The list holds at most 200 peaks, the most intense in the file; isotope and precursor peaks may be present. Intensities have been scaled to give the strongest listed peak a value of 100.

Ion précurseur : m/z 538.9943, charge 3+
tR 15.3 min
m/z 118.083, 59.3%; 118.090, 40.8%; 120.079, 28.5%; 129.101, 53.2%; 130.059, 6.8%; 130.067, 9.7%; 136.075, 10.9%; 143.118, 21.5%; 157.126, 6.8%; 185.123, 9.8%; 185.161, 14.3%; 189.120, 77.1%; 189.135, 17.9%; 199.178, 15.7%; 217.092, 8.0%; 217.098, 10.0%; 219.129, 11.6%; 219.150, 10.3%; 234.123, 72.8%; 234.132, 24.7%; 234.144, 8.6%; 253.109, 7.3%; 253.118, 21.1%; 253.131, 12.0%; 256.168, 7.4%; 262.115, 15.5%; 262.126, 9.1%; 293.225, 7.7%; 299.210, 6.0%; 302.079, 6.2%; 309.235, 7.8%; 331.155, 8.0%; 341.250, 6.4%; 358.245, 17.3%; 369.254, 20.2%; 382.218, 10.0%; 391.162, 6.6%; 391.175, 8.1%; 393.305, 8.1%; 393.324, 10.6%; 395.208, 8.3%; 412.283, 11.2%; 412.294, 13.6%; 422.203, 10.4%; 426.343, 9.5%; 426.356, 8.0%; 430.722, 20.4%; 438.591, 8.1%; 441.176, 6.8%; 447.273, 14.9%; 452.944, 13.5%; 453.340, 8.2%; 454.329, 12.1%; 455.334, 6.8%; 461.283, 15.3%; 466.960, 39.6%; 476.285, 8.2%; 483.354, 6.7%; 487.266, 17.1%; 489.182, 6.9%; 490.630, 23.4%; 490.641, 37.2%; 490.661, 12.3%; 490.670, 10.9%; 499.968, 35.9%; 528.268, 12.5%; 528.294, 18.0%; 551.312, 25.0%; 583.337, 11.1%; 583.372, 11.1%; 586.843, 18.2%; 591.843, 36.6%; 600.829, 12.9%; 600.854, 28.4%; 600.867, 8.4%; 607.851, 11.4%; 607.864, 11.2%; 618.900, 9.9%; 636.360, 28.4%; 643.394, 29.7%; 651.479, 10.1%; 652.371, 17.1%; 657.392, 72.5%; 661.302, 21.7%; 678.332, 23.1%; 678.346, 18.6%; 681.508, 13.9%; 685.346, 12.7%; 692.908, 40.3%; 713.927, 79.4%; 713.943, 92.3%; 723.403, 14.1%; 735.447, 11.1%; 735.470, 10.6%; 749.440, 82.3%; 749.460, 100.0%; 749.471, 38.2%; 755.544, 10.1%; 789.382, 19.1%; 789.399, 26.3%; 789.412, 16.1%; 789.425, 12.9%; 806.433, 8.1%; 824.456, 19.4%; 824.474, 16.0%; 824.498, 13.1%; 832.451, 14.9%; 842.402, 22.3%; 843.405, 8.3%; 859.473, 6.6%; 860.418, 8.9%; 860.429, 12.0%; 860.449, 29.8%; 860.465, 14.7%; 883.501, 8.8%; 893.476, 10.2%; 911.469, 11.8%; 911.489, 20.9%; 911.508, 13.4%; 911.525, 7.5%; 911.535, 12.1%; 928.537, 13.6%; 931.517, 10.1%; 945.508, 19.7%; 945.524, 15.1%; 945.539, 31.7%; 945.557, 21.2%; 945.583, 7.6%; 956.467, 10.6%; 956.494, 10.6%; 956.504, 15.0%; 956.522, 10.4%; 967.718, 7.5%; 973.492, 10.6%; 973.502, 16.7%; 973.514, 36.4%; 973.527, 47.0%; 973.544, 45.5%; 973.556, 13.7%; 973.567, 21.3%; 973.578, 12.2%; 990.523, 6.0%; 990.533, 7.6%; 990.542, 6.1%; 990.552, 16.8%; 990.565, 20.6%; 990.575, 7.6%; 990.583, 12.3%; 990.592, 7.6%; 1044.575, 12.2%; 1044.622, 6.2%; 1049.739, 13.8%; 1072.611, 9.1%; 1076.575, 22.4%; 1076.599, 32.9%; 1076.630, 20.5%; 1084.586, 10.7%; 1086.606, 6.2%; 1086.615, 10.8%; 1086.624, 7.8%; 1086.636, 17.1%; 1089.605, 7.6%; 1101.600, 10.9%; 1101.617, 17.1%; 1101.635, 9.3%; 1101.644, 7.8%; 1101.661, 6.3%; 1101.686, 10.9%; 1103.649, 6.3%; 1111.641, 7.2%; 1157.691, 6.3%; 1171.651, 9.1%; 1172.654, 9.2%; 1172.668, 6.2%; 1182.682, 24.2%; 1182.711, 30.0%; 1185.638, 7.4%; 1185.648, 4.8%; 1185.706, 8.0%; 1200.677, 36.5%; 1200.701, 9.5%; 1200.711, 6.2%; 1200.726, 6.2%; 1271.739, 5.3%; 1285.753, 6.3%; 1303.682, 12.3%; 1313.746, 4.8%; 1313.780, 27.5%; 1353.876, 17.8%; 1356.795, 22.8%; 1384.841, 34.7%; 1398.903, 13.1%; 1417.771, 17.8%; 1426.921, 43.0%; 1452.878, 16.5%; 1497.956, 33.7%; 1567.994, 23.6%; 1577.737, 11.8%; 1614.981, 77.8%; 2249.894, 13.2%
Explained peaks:
m/z 118.083: y(1)+
m/z 120.079: Imm-F
m/z 189.120: y(2)+
m/z 234.123: a(2)+
m/z 262.115: b(2)+
m/z 331.155: b(5)++
m/z 341.250: int. IKV
m/z 391.162: b(3)+
m/z 395.208: b(6)++
m/z 412.294: int. AIKV
m/z 422.203: b(7)-NH3++
m/z 430.722: b(7)++
m/z 487.266: b(8)++
m/z 528.294: int. ERNK
m/z 551.312: b(9)++
m/z 591.843: b(10)-H2O++
m/z 600.854: b(10)++
m/z 657.392: b(11)++
m/z 661.302: b(5)+
m/z 713.927: b(12)++
m/z 749.440: b(13)++
m/z 755.544: y(7)+
m/z 789.399: b(6)+
m/z 832.451: a(7)+
m/z 842.402: b(7)-H2O+
m/z 843.405: b(7)-H2O+ isotope
m/z 860.449: b(7)+
m/z 945.524: a(8)+
m/z 956.504: b(8)-NH3+
m/z 973.527: b(8)+
m/z 1084.586: b(9)-NH3+
m/z 1101.617: b(9)+
m/z 1182.682: b(10)-H2O+
m/z 1200.677: b(10)+
m/z 1313.780: b(11)+
m/z 1353.876: y(12)+
m/z 1614.981: precursor+
Top hit: NFERNKAIKVIIAV (0.99)
Modified residues: none
Molecular formula: C74H127N21O19
Calculated monoisotopic mass: 1613.9617 Da
Intensity explained: 31%
Bonds covered: 11 of 13
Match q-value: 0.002
Protein: C-C chemokine receptor type 7 (CCR7, P32248)
Species: Homo sapiens

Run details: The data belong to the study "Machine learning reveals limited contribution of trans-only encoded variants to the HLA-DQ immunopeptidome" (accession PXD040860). The sample derives from Homo sapiens. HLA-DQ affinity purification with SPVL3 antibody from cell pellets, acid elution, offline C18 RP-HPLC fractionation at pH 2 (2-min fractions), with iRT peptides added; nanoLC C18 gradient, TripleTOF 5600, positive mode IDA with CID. Conditions of this sample: run type: fraction series; strain: IHW09060; material: HLA-homozygous B lymphoblastoid cells; medium: RPMI with 15% fetal bovine serum and sodium pyruvate; extract: HLA-DQ-bound peptides (SPVL3 antibody affinity eluate); fraction: RP-HPLC fraction 22. The peptides were measured without protease digestion. For these measurements the instrument was TripleTOF 5600.